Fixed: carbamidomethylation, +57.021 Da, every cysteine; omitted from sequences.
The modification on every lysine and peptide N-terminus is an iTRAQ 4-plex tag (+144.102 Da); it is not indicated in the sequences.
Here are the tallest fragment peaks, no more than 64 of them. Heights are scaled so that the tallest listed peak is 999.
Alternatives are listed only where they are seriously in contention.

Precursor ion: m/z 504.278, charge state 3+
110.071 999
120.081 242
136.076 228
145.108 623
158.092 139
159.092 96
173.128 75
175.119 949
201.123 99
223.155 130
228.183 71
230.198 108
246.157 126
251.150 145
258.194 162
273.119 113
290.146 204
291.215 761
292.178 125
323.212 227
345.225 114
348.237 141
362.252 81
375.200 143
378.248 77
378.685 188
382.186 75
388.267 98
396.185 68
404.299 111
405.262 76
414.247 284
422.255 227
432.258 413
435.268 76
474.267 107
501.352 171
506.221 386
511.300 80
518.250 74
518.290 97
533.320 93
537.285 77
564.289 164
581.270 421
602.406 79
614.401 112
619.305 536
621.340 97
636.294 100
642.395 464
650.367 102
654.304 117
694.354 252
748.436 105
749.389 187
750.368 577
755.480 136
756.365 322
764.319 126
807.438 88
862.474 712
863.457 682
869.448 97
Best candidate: TVSPLLHLSEDR [90%]
Chemical formula: C63[13C]3H111N18[15N]O21
Theoretical neutral mass: 1509.8273 Da
Matched intensity: 44%
Protein match: B box and SPRY domain-containing protein (Bspry, Q80YW5)
Ions assigned:
110.071 → immonium H
145.108 → cleaved tag
158.092 → y1-NH3
175.119 → y1
246.157 → b1
273.119 → y2-NH3
290.146 → y2
345.225 → b2
378.685 → y6(2+)
414.247 → b3-H2O
432.258 → b3
506.221 → y4
511.300 → b4-H2O
614.401 → a5
619.305 → y5
642.395 → b5
755.480 → b6
756.365 → y6
869.448 → y7

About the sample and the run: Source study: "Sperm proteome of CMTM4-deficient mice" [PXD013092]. Material from Mus musculus was analysed. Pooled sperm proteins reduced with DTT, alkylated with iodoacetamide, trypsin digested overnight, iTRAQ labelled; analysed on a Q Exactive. Recorded for this sample: material: sperm; itraq mix: Cmtm4 knockout and wild type. Digestion enzyme: trypsin. Instrument of acquisition: Q Exactive.